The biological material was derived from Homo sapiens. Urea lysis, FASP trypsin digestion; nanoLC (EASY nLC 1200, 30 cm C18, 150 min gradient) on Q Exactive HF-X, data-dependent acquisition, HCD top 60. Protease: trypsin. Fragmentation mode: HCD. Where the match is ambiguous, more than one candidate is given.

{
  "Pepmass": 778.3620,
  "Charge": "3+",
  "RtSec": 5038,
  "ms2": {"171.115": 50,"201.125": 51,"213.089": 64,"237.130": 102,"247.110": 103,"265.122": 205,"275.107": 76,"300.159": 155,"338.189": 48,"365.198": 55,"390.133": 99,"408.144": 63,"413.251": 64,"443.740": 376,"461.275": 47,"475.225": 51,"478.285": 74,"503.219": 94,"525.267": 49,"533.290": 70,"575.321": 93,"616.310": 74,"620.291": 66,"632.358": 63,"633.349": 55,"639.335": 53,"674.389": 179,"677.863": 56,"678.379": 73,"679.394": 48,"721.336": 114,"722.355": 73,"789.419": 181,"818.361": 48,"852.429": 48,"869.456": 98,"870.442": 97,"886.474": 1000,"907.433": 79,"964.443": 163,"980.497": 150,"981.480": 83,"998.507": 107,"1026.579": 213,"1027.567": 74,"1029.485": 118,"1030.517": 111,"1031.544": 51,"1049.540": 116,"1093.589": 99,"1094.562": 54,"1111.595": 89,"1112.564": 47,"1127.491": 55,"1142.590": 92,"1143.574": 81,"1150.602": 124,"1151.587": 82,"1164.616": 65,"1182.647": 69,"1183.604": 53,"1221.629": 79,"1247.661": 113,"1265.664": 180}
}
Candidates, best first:
1. VTSPC(+57.02)C(+57.02)IVTSTYGWTANMER | strong, 90%
PTMs: carbamidomethylation on C5 and carbamidomethylation on C6
Chemical formula: C98H153N27O33S3
Explained intensity: 7%
Cleavages seen: 6 of 19
From protein: Heat shock protein HSP 90-alpha (HSP90AA1, P07900)
Observed mass: 2332.064 Da
Order not fixed by the main ion series: V1-T2, S3-I7, V8-T11, G13-W14, A16-R20
Marked peaks:
ion	m/z
y5	620.291
y6	721.336
y8	964.443
y9	1127.491
b2	201.125
b7	818.361